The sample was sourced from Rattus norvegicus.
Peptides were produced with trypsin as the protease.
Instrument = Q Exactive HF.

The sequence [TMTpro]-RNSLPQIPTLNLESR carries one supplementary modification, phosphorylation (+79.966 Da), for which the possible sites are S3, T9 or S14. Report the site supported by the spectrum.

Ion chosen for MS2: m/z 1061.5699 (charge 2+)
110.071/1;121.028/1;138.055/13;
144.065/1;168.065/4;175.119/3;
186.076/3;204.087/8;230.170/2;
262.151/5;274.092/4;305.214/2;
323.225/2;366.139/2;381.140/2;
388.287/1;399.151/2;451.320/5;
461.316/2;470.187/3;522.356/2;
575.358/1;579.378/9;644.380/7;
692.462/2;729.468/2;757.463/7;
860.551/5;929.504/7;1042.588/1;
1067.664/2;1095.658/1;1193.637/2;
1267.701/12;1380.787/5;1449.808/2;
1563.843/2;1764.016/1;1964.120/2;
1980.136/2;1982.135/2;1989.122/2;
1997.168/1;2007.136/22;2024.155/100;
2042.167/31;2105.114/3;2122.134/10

site: S3 | peptide: [TMTpro]-RNS[Phospho]LPQIPTLNLESR. S3, not T9, is consistent with y8 at 929.504, y11 at 1267.701 and y12 at 1380.787. The observation of y8 at 929.504, y11 at 1267.701 and y12 at 1380.787 is consistent with S3 and inconsistent with S14.

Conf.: 99%
Labelled peaks: 175.119 = y1, 262.151 = y2, 305.214 = whole tag, 461.316 = b1, 575.358 = b2, 644.380 = b3-H3PO4, 757.463 = b4-H3PO4, 929.504 = y8, 1042.588 = y9, 1095.658 = b7-H3PO4, 1193.637 = b7, 1267.701 = y11, 1380.787 = y12, 1449.808 = y13-H3PO4, 1563.843 = y14-H3PO4, 2122.134 = precursor